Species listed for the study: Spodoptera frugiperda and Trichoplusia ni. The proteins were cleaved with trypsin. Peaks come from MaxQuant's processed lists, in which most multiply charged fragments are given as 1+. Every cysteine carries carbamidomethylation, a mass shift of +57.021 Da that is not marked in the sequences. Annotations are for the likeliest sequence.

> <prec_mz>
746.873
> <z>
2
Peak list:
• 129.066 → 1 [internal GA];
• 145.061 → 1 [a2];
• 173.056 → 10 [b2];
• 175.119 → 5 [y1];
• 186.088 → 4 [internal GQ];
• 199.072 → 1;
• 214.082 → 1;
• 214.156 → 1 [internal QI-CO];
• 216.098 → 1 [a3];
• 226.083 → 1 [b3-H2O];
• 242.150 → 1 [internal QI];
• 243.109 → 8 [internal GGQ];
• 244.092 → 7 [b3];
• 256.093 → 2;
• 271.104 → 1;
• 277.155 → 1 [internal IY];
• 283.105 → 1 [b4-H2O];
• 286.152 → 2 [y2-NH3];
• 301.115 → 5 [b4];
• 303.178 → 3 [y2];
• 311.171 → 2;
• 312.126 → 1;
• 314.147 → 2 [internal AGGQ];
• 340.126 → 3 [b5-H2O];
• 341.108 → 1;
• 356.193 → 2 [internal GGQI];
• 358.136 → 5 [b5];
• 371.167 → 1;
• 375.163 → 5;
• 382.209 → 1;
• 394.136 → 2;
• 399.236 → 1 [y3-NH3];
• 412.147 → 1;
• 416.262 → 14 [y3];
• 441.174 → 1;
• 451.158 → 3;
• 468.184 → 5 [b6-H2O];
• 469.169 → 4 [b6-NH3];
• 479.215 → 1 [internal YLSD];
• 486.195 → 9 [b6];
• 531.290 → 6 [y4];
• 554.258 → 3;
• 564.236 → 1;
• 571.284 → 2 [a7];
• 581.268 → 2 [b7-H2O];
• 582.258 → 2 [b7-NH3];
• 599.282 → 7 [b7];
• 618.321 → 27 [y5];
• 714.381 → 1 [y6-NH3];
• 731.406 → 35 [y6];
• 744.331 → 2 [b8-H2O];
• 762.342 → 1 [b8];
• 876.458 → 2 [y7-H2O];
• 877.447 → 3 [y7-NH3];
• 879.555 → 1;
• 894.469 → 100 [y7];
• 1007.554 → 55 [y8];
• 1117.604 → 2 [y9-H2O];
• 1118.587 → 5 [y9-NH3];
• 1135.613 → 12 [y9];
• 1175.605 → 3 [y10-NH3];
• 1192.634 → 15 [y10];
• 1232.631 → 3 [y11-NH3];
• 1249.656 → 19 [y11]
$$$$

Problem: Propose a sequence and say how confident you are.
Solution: DGAGGQIYLSDLQR (0.99)